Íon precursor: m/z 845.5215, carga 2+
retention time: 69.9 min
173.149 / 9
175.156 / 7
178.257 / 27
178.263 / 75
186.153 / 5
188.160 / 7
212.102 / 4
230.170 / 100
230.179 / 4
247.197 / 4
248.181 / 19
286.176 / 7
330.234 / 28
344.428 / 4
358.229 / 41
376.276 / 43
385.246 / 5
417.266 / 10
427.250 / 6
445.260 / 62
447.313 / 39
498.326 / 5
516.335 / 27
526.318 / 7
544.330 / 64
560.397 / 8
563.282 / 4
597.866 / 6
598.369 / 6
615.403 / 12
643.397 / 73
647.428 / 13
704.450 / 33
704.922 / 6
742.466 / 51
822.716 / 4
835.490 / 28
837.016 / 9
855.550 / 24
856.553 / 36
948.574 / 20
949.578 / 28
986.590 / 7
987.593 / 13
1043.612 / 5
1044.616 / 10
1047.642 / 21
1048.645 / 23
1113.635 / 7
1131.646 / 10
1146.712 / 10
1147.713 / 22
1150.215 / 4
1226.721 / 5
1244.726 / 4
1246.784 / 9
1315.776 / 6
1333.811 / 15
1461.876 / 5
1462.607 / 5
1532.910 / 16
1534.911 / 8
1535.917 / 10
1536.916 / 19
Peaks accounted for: 376.276 -> y1; 447.313 -> y2; 560.397 -> y3; 647.428 -> y4; 704.450 -> y5; 835.490 -> y6; 948.574 -> y7; 1047.642 -> y8; 1146.712 -> y9; 358.229 -> b1; 445.260 -> b2; 544.330 -> b3; 643.397 -> b4; 742.466 -> b5; 855.550 -> b6; 986.590 -> b7; 1043.612 -> b8; 1315.776 -> y11-NH3; 427.250 -> b2-H2O; 526.318 -> b3-H2O; 330.234 -> a1; 417.266 -> a2; 516.335 -> a3; 615.403 -> a4; 286.176 -> int(SVV); 385.246 -> int(SVVV); 230.170 -> tag ion; 1048.645 -> y8 isotope
Leading candidate: [TMT6plex]-QSVVVLMGSLAK[TMT6plex], probability 0.99
Backbone bonds with an ion: 11 of 11

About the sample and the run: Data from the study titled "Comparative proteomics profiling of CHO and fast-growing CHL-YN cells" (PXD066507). In terms of species, the sample is from Cricetulus griseus. Cleavage enzyme: trypsin. Acquisition: HCD on Orbitrap Fusion Lumos.